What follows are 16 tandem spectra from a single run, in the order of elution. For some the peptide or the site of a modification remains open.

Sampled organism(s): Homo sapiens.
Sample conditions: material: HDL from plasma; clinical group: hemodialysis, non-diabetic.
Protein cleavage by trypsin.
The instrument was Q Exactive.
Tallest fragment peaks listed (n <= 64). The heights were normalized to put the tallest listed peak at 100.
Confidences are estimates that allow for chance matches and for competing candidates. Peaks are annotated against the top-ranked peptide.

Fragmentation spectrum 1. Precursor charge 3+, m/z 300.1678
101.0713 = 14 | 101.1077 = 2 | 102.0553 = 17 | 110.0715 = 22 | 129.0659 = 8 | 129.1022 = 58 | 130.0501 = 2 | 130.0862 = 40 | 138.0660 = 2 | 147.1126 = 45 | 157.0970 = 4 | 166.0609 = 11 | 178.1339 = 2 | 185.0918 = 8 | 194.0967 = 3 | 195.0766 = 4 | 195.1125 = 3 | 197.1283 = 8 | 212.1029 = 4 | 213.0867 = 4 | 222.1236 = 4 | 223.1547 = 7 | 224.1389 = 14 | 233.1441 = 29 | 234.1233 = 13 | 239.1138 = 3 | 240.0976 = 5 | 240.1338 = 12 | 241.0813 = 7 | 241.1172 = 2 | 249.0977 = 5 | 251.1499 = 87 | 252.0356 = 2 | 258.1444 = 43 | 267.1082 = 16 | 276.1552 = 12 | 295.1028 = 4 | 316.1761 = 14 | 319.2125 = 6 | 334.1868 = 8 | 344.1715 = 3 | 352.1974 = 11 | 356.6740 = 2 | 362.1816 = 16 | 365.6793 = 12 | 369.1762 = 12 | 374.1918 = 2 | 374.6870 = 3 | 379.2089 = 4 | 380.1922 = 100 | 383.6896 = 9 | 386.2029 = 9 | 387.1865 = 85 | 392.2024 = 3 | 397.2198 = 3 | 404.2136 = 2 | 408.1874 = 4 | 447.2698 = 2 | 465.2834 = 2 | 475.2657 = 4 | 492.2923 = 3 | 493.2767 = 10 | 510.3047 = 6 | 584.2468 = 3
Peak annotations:
imm. Q	101.0713
imm. K	101.1077
imm. E	102.0553
imm. H	110.0715
y1-H2O	129.1022
y1-NH3	130.0862
y1	147.1126
y3-NH3++	194.0967
a2	223.1547
int. HE-CO	239.1138
int. HE-H2O	249.0977
b2	251.1499
y2-H2O	258.1444
int. HE	267.1082
y2	276.1552
a3	352.1974
b3-H2O	362.1816
b3	380.1922
y6-NH3++	383.6896
y3-H2O	386.2029
y3-NH3	387.1865
y6++	392.2024
y3	404.2136
a4	465.2834
b4-H2O	475.2657
b4	493.2767
Suggested sequence: LHELQEK at M+2, 99%
Modifications: none | Chemical formula: C39H65N11O13 | Matched intensity: 72% | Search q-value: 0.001 | Neutral mass: 897.482 Da (M+2 peak) | Order taken from the database: none

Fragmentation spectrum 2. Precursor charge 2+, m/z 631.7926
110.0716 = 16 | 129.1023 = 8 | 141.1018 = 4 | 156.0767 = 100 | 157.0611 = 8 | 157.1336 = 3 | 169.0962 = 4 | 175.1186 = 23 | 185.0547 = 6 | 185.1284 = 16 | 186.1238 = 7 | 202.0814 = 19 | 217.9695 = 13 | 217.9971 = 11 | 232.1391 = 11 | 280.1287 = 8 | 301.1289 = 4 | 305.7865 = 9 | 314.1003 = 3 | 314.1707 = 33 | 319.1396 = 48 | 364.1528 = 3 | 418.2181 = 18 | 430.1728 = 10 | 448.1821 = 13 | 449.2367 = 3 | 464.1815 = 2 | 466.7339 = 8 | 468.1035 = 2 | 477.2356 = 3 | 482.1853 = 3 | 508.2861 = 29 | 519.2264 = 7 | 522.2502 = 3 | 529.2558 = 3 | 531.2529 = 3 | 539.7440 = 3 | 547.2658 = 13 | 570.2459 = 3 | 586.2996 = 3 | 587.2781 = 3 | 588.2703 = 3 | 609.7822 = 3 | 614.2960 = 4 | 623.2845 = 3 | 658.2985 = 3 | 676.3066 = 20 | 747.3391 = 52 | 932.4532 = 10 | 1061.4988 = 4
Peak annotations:
y1	175.1186
b2-NH3	185.0547
b2	202.0814
y2	232.1391
b3-NH3	314.1003
y3	418.2181
y7++	466.7339
y8-H2O++	522.2502
y4-H2O	529.2558
y8++	531.2529
y4	547.2658
b5-NH3	570.2459
b5	587.2781
y9++	588.2703
parent-NH3++	623.2845
y5-H2O	658.2985
y5	676.3066
y6	747.3391
y7	932.4532
y8	1061.4988
Suggested sequence: SNEK[Carbamidomethyl]AEEWGR, 75%
Neutral mass: 1261.571 Da

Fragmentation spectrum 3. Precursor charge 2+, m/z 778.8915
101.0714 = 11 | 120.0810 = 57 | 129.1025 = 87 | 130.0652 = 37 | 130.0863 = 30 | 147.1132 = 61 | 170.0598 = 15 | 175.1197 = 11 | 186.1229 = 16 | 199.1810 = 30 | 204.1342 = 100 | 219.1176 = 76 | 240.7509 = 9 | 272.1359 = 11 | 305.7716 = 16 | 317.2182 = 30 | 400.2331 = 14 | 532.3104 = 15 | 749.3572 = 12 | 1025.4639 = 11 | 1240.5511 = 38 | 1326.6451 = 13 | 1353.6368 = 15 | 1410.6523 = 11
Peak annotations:
imm. Q	101.0714
imm. F	120.0810
y1-H2O	129.1025
y1-NH3	130.0863
y1	147.1132
y2-H2O	186.1229
y2	204.1342
b2	272.1359
y3	317.2182
y6	532.3104
b6	749.3572
b8	1025.4639
b11	1240.5511
b12	1353.6368
b13	1410.6523
Suggested sequence: RDYVSQFEGSALGK, 90%
Modifications: none | Chemical formula: C68H105N19O23 | Matched intensity: 69% | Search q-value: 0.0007 | Neutral mass: 1555.768 Da | Order taken from the database: R1-D2, Y3-Q6, F7-E8, G9-A11

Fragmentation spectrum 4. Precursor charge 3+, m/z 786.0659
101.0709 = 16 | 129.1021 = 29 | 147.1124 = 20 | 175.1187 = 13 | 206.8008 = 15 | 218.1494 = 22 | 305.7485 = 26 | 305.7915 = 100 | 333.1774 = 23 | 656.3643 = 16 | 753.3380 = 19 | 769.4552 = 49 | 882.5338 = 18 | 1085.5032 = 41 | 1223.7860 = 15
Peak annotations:
imm. Q	101.0709
y1-H2O	129.1021
y1	147.1124
y2	218.1494
y3	333.1774
b6	656.3643
b7	769.4552
b8	882.5338
y9	1085.5032
Suggested sequence: TRPLSTLISSSQSC[Carbamidomethyl]QYTLDAK, 90%
Modifications: carbamidomethylation on C14 | Chemical formula: C99H166N28O36S | Matched intensity: 55% | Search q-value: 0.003 | Neutral mass: 2355.176 Da | Order taken from the database: T1-T6, S9-Q12, S13-L18

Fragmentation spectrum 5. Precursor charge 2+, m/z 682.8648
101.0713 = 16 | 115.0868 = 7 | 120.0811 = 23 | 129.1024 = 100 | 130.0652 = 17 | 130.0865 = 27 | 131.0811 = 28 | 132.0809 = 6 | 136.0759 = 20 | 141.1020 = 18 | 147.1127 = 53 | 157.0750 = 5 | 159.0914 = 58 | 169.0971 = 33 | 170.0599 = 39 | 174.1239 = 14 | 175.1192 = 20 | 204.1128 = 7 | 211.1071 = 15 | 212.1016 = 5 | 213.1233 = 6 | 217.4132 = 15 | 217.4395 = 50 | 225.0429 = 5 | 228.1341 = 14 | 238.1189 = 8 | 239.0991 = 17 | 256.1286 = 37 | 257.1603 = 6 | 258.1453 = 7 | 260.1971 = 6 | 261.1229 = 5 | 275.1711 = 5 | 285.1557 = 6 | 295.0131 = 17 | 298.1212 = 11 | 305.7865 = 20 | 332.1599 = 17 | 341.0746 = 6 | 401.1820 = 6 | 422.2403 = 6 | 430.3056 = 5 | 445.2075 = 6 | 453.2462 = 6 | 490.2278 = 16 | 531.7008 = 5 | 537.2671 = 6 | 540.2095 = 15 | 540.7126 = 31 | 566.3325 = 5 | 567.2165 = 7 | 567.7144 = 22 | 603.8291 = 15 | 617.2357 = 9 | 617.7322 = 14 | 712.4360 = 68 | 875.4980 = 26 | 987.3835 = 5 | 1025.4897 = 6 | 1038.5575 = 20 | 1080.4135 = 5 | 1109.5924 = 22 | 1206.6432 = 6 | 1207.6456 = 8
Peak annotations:
y1-H2O	129.1024
y1-NH3	130.0865
a1	131.0811
imm. Y	136.0759
y1	147.1127
a2	228.1341
b2-H2O	238.1189
b2	256.1286
y2	260.1971
int. PAY	332.1599
y4	430.3056
int. PNAGL	453.2462
b4	490.2278
int. PNAGLI	566.3325
y11++	603.8291
y7	712.4360
y8	875.4980
y9	1038.5575
y10	1109.5924
y11	1206.6432
y11 13C	1207.6456
Suggested sequence: [Carbamidomethyl]-TPAYYPNAGLIK, 85%
Modifications: carbamidomethylation on the N-terminus | Chemical formula: C64H97N15O18 | Matched intensity: 46% | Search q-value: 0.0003 | Neutral mass: 1363.715 Da | Order taken from the database: P6-A8, G9-L10

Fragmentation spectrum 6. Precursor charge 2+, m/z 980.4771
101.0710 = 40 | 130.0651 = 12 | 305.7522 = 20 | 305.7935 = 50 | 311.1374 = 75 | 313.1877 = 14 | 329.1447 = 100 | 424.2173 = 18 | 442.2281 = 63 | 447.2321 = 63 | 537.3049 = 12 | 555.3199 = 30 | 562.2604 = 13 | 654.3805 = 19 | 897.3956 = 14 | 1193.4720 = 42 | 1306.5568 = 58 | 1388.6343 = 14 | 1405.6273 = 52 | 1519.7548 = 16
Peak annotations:
imm. Q	101.0710
b3-H2O	311.1374
int. AQL	313.1877
b3	329.1447
b4-H2O	424.2173
b4	442.2281
y3	447.2321
b5-H2O	537.3049
b5	555.3199
y4	562.2604
b6	654.3805
y9	1193.4720
y10	1306.5568
y11-NH3	1388.6343
y11	1405.6273
Suggested sequence: EAQLLVIENEVC[Carbamidomethyl]N[Deamidated]HYK, 90%
Modifications: carbamidomethylation on C12 and deamidation on N13 | Chemical formula: C85H134N22O29S | Matched intensity: 85% | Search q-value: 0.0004 | Neutral mass: 1958.940 Da | Order taken from the database: E1-Q3, E8-C12, H14-K16

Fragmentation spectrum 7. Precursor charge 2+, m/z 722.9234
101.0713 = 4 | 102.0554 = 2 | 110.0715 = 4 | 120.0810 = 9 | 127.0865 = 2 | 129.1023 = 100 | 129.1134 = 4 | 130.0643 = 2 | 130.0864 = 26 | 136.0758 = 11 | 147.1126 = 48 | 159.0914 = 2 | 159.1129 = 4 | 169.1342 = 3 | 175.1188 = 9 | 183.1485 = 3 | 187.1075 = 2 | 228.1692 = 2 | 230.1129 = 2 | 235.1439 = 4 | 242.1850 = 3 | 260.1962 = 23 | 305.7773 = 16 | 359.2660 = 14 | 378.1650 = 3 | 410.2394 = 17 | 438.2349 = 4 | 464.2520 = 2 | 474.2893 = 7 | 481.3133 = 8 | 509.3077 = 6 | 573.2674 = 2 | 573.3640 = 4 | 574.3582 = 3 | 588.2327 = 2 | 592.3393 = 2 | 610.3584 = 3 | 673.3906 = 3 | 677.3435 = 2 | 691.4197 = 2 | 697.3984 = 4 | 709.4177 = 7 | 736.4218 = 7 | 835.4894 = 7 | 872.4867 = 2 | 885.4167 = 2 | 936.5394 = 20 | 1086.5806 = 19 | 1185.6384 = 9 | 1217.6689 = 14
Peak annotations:
y1-H2O	129.1023
y1-NH3	130.0864
imm. Y	136.0758
y1	147.1126
b2	228.1692
y2-H2O	242.1850
y2	260.1962
y3	359.2660
int. YVD	378.1650
int. KD[Dehydrated]LA	410.2394
y4	474.2893
a5	481.3133
b5	509.3077
y5	573.3640
b6-H2O	592.3393
b6	610.3584
y12++	673.3906
b7-H2O	691.4197
b7	709.4177
y6	736.4218
y7	835.4894
b8	872.4867
y8	936.5394
b10	1086.5806
b11	1185.6384
y11	1217.6689
Suggested sequence: VKD[Dehydrated]LATVYVDVLK, 85%
Modifications: dehydration on D3 | Chemical formula: C68H113N15O19 | Matched intensity: 80% | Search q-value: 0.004 | Neutral mass: 1443.832 Da | Order taken from the database: D3-A5

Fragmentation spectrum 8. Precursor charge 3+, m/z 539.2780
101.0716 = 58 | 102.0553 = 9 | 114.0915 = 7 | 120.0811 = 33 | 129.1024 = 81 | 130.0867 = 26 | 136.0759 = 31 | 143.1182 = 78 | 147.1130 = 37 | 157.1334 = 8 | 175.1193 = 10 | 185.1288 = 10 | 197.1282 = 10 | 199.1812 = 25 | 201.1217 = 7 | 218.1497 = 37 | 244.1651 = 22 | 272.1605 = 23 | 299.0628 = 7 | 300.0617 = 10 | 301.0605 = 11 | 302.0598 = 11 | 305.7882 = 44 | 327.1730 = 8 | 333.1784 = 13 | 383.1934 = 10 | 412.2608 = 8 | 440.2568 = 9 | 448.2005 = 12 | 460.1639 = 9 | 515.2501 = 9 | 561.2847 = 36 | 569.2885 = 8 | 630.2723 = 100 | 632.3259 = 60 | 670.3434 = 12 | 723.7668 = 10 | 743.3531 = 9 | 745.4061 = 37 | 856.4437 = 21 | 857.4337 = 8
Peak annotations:
imm. Q	101.0716
imm. E	102.0553
y1-H2O	129.1024
y1-NH3	130.0867
a1	143.1182
y1	147.1130
int. IA-CO	157.1334
int. IA	185.1288
y2-NH3	201.1217
y2	218.1497
a2	244.1651
b2	272.1605
y3	333.1784
b3-H2O	383.1934
y4	448.2005
int. TEND	460.1639
b4	515.2501
y5	561.2847
b5	630.2723
y6	632.3259
b6	743.3531
y7	745.4061
y8-NH3	856.4437
Suggested sequence: [Carbamidomethyl]-ITENDIQIALDDAK, 70%
Neutral mass: 1614.812 Da

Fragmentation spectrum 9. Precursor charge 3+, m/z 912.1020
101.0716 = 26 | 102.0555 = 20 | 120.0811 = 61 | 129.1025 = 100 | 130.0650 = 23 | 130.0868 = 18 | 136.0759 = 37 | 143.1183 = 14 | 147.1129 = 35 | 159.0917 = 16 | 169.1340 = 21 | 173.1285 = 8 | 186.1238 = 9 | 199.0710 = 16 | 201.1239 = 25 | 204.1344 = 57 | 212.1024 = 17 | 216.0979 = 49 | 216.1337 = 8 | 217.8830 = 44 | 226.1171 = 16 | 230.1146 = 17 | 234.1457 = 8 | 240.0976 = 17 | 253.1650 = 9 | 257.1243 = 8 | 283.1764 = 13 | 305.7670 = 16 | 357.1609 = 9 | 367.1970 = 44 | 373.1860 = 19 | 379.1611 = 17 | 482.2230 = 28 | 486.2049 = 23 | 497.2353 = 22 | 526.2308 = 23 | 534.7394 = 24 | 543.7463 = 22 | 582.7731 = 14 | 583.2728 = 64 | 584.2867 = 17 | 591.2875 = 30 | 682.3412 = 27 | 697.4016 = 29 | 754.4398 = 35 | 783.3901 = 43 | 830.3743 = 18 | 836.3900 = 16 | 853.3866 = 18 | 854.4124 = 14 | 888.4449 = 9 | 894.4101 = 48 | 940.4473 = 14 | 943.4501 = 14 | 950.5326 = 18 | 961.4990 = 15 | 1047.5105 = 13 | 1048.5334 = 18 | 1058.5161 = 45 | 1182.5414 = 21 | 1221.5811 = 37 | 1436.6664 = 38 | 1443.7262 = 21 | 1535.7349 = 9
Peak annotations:
imm. Q	101.0716
imm. E	102.0555
imm. F	120.0811
y1-H2O	129.1025
y1-NH3	130.0868
imm. Y	136.0759
y1	147.1129
int. SL-CO	173.1285
y2-H2O	186.1238
int. SL	201.1239
y2	204.1344
int. QT-H2O	212.1024
int. SQ	216.0979
int. QT	230.1146
b2-NH3	240.0976
b2	257.1243
int. PC[Carbamidomethyl]V	357.1609
y3	367.1970
int. SQY	379.1611
y4	482.2230
int. EPC[Carbamidomethyl]V	486.2049
b4-NH3	497.2353
int. SQYF	526.2308
b9-H2O++	534.7394
b9++	543.7463
y5	583.2728
b10-H2O++	591.2875
y6	682.3412
y7	783.3901
b7-NH3	853.3866
y9	1058.5161
b10-NH3	1182.5414
y10	1221.5811
y12	1436.6664
y13	1535.7349
Suggested sequence: [Carbamidomethyl]-QAKEPC[Carbamidomethyl]VESLVSQYFQTVTDYGK, 10% / QAK[Carbamidomethyl]EPC[Carbamidomethyl]VESLVSQYFQTVTDYGK, 10% / QAKE[Carbamidomethyl]PC[Carbamidomethyl]VESLVSQYFQTVTDYGK, 5%
The peaks do not settle the modification site.
Neutral mass: 2733.284 Da

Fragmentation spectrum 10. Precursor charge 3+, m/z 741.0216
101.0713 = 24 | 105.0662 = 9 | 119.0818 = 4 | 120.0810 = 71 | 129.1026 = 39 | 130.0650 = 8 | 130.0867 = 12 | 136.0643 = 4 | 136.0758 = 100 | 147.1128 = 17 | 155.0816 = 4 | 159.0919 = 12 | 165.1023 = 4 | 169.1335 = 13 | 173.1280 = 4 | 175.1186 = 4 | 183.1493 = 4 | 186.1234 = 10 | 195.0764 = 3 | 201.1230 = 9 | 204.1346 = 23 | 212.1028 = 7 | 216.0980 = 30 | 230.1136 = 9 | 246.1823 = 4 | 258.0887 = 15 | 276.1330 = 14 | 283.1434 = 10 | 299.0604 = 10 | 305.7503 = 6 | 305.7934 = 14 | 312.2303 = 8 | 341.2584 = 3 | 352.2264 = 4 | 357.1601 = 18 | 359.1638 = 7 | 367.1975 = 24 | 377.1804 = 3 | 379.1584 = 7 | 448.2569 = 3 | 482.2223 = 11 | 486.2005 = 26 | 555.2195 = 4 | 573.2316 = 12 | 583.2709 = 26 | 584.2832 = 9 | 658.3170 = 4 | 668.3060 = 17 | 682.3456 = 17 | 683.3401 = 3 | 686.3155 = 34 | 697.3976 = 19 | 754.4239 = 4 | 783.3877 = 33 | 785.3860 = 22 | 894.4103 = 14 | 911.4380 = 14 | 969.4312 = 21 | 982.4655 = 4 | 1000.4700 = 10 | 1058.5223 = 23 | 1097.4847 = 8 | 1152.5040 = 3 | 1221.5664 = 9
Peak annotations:
imm. Q	101.0713
imm. F	120.0810
y1-H2O	129.1026
y1-NH3	130.0867
imm. Y	136.0758
y1	147.1128
int. SL-CO	173.1280
y2-H2O	186.1234
int. SL	201.1230
y2	204.1346
int. QT-H2O	212.1028
int. SQ	216.0980
int. QT	230.1136
b2	258.0887
int. FQ	276.1330
b3	357.1601
y3	367.1975
int. FQT	377.1804
int. SQY	379.1584
y4	482.2223
b4	486.2005
b5-H2O	555.2195
b5	573.2316
y5	583.2709
a6	658.3170
b6-H2O	668.3060
y6	682.3456
b6	686.3155
y7	783.3877
b7	785.3860
y8-NH3	894.4103
y8	911.4380
b9-H2O	982.4655
b9	1000.4700
y9	1058.5223
y10	1221.5664
Suggested sequence: PC[Carbamidomethyl]VESLVSQYFQTVTDYGK, 99%
Modifications: carbamidomethylation on C2 | Chemical formula: C99H149N23O33S | Matched intensity: 78% | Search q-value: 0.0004 | Neutral mass: 2220.043 Da | Order taken from the database: P1-C2, S8-Q9

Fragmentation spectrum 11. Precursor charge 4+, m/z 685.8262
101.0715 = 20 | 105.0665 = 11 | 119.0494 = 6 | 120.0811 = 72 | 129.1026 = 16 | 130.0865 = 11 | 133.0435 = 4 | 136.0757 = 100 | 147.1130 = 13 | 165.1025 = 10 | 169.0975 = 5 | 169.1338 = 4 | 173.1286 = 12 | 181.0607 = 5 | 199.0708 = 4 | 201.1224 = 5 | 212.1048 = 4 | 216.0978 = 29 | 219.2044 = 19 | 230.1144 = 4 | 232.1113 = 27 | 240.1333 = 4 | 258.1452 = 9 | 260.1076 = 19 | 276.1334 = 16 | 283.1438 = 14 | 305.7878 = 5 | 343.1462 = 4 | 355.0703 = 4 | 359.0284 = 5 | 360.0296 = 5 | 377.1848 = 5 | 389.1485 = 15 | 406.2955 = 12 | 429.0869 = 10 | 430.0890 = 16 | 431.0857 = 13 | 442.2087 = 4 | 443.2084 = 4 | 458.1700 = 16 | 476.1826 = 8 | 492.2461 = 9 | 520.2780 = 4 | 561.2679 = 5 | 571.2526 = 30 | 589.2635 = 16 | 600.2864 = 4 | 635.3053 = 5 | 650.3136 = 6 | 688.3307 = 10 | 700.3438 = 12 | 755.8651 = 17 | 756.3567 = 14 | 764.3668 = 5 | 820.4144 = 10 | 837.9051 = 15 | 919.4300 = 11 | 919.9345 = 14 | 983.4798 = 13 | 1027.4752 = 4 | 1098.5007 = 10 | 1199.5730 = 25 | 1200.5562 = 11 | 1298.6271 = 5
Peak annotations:
imm. Q	101.0715
imm. F	120.0811
y1-H2O	129.1026
y1-NH3	130.0865
a1	133.0435
imm. Y	136.0757
y1	147.1130
int. SL-CO	173.1286
int. SL	201.1224
int. SQ	216.0978
int. QT	230.1144
a2	232.1113
y2-H2O	258.1452
b2	260.1076
int. FQ	276.1334
b3	389.1485
b4-H2O	458.1700
b4	476.1826
y8++	492.2461
y4	520.2780
a5	561.2679
b5-H2O	571.2526
b5	589.2635
y10++	600.2864
y5	635.3053
b6	688.3307
y12++	700.3438
y13-NH3++	755.8651
y13++	764.3668
y7	820.4144
y14++	837.9051
y15++	919.4300
y15++ 13C	919.9345
y8	983.4798
y9	1098.5007
y10	1199.5730
y11	1298.6271
Suggested sequence: C[Carbamidomethyl]VESLVSQYFQTVTDYGKDLMEK, 99%
Modifications: carbamidomethylation on C1 | Chemical formula: C120H186N28O41S2 | Matched intensity: 75% | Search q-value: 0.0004 | Neutral mass: 2739.276 Da | Order taken from the database: C1-V2, S7-Q8, G17-K18, L20-E22

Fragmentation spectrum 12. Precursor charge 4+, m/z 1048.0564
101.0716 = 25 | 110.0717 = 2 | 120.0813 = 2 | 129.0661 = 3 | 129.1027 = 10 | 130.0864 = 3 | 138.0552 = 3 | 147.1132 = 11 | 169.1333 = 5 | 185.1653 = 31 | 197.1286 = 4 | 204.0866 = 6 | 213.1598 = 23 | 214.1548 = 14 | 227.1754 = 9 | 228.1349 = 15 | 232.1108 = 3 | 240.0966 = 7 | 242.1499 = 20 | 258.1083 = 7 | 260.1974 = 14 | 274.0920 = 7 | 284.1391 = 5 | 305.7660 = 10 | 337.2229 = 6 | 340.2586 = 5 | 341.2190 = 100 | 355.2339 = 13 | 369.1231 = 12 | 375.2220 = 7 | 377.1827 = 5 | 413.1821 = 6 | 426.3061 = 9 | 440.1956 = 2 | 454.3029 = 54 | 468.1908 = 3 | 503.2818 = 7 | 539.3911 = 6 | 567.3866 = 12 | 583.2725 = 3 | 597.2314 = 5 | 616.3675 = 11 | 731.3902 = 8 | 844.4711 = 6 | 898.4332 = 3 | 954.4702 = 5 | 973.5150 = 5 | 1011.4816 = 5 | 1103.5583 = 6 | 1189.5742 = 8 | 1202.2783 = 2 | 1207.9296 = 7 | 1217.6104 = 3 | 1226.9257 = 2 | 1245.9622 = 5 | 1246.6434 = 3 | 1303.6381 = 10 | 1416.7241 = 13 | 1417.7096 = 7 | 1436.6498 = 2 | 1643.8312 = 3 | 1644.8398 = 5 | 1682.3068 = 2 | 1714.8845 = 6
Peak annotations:
imm. Q	101.0716
imm. H	110.0717
imm. F	120.0813
y1-H2O	129.1027
y1-NH3	130.0864
y1	147.1132
a2	185.1653
b2	213.1598
int. QI-CO	214.1548
int. IL	227.1754
int. VQ	228.1349
int. EQ-H2O	240.0966
int. QI	242.1499
int. EQ	258.1083
y2	260.1974
int. PW	284.1391
b3	341.2190
int. QIL	355.2339
y3	375.2220
int. PWE	413.1821
a4	426.3061
b4	454.3029
y4	503.2818
a5	539.3911
b5	567.3866
y5	616.3675
y6	731.3902
y7	844.4711
y8	973.5150
y31+++	1207.9296
y11	1303.6381
y12	1416.7241
y14	1643.8312
y14 13C	1644.8398
y15	1714.8845
Suggested sequence: IVQILPWEQNEQVKNFVASHIANILNSEELDIQDLK at M+1, 85%
Modifications: none | Chemical formula: C188H299N49O59 | Matched intensity: 79% | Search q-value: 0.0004 | Neutral mass: 4188.196 Da (M+1 peak) | Order taken from the database: I1-V2, P6-I21, N23-I24, N26-E28

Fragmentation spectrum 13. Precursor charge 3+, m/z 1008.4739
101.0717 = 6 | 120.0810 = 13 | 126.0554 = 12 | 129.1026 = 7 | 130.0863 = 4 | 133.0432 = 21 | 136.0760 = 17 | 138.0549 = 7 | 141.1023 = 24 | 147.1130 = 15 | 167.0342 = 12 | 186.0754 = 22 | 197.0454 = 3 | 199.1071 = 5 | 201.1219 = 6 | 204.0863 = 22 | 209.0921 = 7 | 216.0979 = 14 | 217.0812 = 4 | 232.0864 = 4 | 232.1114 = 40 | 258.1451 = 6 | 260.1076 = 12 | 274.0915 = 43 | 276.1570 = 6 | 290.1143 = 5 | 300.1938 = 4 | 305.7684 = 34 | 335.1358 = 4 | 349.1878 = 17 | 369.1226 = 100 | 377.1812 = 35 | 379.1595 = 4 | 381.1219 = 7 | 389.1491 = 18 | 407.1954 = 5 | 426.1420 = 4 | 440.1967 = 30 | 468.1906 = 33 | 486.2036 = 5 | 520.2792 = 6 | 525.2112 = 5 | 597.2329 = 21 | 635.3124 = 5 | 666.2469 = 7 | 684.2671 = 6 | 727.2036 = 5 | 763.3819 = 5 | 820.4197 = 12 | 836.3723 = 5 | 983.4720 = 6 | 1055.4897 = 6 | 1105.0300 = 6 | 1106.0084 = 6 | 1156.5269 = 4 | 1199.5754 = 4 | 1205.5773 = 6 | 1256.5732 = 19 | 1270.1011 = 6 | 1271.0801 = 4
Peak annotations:
imm. Q	101.0717
imm. F	120.0810
y1-H2O	129.1026
y1-NH3	130.0863
imm. C(cam)	133.0432
imm. Y	136.0760
y1	147.1130
a2	199.1071
b2-H2O	209.0921
y2-H2O	258.1451
y2	276.1570
int. SLV	300.1938
int. YGK	349.1878
b3-H2O	369.1226
int. FQT	377.1812
int. SQY	379.1595
int. C[Carbamidomethyl]VE	389.1491
y3	407.1954
b4-H2O	468.1906
b4	486.2036
y4	520.2792
b5-H2O	597.2329
y5	635.3124
b6-H2O	684.2671
y7	820.4197
y8	983.4720
y17++	1055.4897
y18++	1105.0300
y10	1256.5732
Suggested sequence: EPC[Carbamidomethyl]VESLVSQYFQTVTD[Carbamidomethyl]YGKDLMEK, 35%
Neutral mass: 3022.400 Da

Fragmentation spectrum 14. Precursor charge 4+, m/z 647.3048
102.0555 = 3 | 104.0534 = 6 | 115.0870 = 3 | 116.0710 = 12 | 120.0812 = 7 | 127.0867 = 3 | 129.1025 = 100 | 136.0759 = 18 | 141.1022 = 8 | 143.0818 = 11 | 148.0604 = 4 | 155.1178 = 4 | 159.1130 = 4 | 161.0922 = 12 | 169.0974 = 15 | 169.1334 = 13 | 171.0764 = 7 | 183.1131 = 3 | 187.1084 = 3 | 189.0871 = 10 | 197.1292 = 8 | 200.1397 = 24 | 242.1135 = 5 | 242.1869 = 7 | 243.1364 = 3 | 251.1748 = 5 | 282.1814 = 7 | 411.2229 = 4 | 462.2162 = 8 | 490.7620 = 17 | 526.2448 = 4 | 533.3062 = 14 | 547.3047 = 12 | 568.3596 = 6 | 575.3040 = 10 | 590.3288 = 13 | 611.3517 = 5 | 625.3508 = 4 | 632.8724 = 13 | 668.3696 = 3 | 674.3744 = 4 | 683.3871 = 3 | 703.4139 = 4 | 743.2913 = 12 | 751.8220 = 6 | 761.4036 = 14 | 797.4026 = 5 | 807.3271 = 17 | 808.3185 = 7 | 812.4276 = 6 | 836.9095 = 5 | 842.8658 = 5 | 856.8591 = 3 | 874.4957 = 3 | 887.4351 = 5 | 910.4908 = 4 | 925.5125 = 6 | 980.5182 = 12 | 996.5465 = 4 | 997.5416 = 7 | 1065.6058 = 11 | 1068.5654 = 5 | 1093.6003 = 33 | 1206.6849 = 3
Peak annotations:
imm. E	102.0555
imm. M	104.0534
imm. F	120.0812
imm. Y	136.0759
y1	148.0604
a2	161.0922
b2-H2O	171.0764
b2	189.0871
b3-H2O	242.1135
y4	462.2162
y5	575.3040
y6	674.3744
y7	761.4036
y15++	836.9095
y8	874.4957
y16++	887.4351
Suggested sequence: STAAMSTYTGIFTDQVLSVLKGEE + a calcium ion in place of two protons (+37.947 Da) (site open), 40%
Neutral mass: 2585.190 Da

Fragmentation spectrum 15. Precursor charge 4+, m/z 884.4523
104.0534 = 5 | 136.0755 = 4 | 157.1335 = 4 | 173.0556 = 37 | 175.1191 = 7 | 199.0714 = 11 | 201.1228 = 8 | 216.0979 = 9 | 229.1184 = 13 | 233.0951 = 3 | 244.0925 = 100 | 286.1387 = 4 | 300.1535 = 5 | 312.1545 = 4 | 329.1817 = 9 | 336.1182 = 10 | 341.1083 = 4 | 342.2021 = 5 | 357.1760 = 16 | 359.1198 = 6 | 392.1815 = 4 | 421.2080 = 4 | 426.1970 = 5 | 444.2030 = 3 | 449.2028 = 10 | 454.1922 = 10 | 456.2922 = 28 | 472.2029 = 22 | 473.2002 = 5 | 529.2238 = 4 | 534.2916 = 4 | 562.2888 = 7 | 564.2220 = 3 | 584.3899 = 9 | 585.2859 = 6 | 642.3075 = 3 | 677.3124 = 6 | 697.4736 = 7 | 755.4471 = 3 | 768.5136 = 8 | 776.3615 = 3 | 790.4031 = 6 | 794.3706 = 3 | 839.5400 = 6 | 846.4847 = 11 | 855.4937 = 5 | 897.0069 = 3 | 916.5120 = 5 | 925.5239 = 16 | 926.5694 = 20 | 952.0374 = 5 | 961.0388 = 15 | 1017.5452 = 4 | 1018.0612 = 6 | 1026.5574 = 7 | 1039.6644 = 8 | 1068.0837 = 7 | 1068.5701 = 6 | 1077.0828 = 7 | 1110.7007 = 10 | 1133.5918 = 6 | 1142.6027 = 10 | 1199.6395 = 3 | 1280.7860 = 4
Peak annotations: nothing assigned
Suggested sequence: unassigned
Neutral mass: 3533.780 Da

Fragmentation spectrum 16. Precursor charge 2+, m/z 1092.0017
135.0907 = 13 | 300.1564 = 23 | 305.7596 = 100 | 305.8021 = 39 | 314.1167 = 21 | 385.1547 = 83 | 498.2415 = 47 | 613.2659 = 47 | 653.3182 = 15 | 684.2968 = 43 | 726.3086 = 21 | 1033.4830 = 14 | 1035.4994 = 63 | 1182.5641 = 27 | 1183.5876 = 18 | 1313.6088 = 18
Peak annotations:
b3	314.1167
b4	385.1547
b5	498.2415
b6	613.2659
y5	653.3182
b7	684.2968
y9	1035.4994
y10	1182.5641
y11	1313.6088
Suggested sequence: C[Pyro-carbamidomethyl]GIALDAWMFPLGDEVYSR, 70%
Neutral mass: 2181.989 Da